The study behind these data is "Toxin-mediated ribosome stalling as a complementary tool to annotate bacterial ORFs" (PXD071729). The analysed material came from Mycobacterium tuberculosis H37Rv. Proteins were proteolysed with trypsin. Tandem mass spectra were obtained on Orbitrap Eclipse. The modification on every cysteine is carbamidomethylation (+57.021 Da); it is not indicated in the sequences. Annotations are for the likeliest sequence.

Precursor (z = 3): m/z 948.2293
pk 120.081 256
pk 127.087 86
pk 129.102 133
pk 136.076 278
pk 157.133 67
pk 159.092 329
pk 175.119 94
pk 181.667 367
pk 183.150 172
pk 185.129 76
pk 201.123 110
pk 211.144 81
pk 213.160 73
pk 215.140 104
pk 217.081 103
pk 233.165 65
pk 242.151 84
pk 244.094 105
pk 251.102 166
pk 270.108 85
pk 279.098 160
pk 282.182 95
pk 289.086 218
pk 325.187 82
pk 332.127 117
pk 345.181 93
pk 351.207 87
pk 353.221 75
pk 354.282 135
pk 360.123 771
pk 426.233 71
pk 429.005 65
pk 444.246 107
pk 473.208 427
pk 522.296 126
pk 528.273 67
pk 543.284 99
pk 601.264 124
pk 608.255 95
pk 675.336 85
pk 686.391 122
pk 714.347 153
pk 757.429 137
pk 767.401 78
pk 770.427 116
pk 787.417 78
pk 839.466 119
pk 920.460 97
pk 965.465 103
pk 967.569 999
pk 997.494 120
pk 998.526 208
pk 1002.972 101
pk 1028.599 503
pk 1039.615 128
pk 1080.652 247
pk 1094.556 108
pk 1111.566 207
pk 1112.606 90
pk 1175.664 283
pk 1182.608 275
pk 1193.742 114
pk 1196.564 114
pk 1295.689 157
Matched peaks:
175.119 → y1 +R
686.391 → y6
757.429 → y7 +A
967.569 → y9 +PI
1080.652 → y10 +L
1193.742 → y11 +I
345.181 → b4
444.246 → b5 +V
1039.615 → b12
1028.599 → y20-NH3(2+)
426.233 → b5-H2O
242.151 → int. AVA
282.182 → int. API
353.221 → int. APIA
Proposed sequence: STGVVIGGVVVAPIASELILPIAVAVQNR
Estimated probability: 90%
Precursor error: -1.1 ppm
Bonds covered: 9 of 28
From protein: NAD(P)H dehydrogenase (quinone) (lpdA, P9WHH7)
Position in protein: 409-437
Species: Mycobacterium tuberculosis
Precursor neutral mass: 2841.666 Da
Order not fixed by the main ion series: S1-V4, I6-A12, P13-L18, P21-I22, V24-N28